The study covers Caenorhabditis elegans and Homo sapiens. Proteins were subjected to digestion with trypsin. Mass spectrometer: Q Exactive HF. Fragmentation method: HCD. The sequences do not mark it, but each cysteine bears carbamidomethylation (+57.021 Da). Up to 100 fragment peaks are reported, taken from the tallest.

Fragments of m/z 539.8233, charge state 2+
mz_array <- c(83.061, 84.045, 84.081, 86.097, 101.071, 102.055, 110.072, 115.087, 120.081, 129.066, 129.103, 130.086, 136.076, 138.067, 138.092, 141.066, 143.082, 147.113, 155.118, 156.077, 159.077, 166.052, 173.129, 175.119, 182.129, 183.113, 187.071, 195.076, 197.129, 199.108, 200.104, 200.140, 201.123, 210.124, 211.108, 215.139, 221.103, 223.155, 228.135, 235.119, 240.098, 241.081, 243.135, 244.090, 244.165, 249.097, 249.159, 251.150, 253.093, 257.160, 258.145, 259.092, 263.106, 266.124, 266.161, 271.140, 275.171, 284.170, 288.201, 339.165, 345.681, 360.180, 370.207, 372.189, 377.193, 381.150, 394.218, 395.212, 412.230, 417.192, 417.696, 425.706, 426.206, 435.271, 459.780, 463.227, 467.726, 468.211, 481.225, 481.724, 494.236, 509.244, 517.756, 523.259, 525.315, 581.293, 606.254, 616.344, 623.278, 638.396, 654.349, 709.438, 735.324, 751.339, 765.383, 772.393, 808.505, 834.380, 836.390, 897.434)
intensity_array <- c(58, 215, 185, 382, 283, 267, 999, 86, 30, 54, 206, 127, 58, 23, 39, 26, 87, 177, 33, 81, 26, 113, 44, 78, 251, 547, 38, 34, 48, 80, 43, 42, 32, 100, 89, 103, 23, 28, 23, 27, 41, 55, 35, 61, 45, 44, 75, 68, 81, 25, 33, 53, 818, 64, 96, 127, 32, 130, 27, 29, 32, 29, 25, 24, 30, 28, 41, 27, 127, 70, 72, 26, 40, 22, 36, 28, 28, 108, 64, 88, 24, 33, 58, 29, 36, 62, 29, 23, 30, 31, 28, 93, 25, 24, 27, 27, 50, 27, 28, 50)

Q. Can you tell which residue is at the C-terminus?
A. That is lysine (K).

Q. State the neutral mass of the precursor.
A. The expression (m/z − 1.00728) × 2 evaluates to 1077.632 Da.

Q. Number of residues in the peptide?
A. The peptide has 10 residues.

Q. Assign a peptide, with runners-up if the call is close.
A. AAQVALIHQK
Chance of being right: 0.99

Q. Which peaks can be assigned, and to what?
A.
110.072 imm. H
86.097 imm. L/I
101.071 imm. Q
84.045 imm. Q-NH3
129.103 y1-H2O
84.081 imm. K-NH3
147.113 y1
271.140 b3
412.230 y3
130.086 y1-NH3
709.438 y6
143.082 b2
115.087 a2
808.505 y7
394.218 y3-H2O
525.315 y4
258.145 y2-NH3
275.171 y2
638.396 y5
370.207 b4
257.160 y2-H2O
435.271 int. ALIH